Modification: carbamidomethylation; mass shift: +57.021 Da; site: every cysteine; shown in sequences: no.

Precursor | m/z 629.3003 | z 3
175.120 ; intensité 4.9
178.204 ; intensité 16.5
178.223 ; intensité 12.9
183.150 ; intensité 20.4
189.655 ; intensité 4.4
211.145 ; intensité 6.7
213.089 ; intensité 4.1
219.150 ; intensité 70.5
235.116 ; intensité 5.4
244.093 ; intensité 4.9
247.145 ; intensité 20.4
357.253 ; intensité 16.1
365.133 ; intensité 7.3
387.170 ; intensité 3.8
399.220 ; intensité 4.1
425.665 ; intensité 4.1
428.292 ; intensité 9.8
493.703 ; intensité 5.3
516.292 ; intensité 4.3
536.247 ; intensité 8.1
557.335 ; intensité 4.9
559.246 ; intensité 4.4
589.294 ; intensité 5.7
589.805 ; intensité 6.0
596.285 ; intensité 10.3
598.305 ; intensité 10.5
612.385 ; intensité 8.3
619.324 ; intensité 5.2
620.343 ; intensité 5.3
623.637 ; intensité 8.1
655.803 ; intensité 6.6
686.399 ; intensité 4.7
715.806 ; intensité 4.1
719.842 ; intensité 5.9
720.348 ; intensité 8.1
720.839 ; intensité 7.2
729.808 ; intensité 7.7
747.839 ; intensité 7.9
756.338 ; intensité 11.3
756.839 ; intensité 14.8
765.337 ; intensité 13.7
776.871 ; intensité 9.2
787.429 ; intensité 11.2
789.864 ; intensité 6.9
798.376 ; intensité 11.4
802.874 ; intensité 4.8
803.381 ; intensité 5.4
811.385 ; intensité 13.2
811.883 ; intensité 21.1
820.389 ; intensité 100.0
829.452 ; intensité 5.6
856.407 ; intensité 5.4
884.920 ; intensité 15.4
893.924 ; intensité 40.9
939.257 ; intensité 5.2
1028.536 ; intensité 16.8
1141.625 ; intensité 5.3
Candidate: VFSNGADLSGITEEAPLK plus a calcium ion in place of two protons (+37.947 Da), site not determined, probability 90%
Labelled peaks:
175.120 ; intensité 4.9 unassigned
178.204 ; intensité 16.5 unassigned
178.223 ; intensité 12.9 unassigned
183.150 ; intensité 20.4 int(PL-CO)
189.655 ; intensité 4.4 unassigned
211.145 ; intensité 6.7 int(PL)
213.089 ; intensité 4.1 unassigned
219.150 ; intensité 70.5 a2
235.116 ; intensité 5.4 unassigned
244.093 ; intensité 4.9 unassigned
247.145 ; intensité 20.4 b2
357.253 ; intensité 16.1 y3
365.133 ; intensité 7.3 unassigned
387.170 ; intensité 3.8 unassigned
399.220 ; intensité 4.1 unassigned
425.665 ; intensité 4.1 unassigned
428.292 ; intensité 9.8 y4
493.703 ; intensité 5.3 unassigned
516.292 ; intensité 4.3 unassigned
536.247 ; intensité 8.1 unassigned
557.335 ; intensité 4.9 y5
559.246 ; intensité 4.4 unassigned
589.294 ; intensité 5.7 unassigned
589.805 ; intensité 6.0 unassigned
596.285 ; intensité 10.3 y17 3+
598.305 ; intensité 10.5 unassigned
612.385 ; intensité 8.3 unassigned
619.324 ; intensité 5.2 unassigned
620.343 ; intensité 5.3 unassigned
623.637 ; intensité 8.1 parent-NH3 3+
655.803 ; intensité 6.6 unassigned
686.399 ; intensité 4.7 unassigned
715.806 ; intensité 4.1 unassigned
719.842 ; intensité 5.9 y14 2+
720.348 ; intensité 8.1 y14 2+ isotope
720.839 ; intensité 7.2 unassigned
729.808 ; intensité 7.7 unassigned
747.839 ; intensité 7.9 unassigned
756.338 ; intensité 11.3 unassigned
756.839 ; intensité 14.8 unassigned
765.337 ; intensité 13.7 unassigned
776.871 ; intensité 9.2 y15 2+
787.429 ; intensité 11.2 y7
789.864 ; intensité 6.9 unassigned
798.376 ; intensité 11.4 unassigned
802.874 ; intensité 4.8 unassigned
803.381 ; intensité 5.4 unassigned
811.385 ; intensité 13.2 y16-H2O 2+
811.883 ; intensité 21.1 y16-NH3 2+
820.389 ; intensité 100.0 y16 2+
829.452 ; intensité 5.6 unassigned
856.407 ; intensité 5.4 unassigned
884.920 ; intensité 15.4 y17-H2O 2+
893.924 ; intensité 40.9 y17 2+
939.257 ; intensité 5.2 unassigned
1028.536 ; intensité 16.8 unassigned
1141.625 ; intensité 5.3 unassigned

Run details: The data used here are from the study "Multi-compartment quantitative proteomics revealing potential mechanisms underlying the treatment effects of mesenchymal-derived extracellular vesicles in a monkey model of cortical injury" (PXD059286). Organism: Macaca mulatta. Peptides were produced with trypsin as the protease. Instrument: Orbitrap Fusion Lumos; fragmentation: HCD.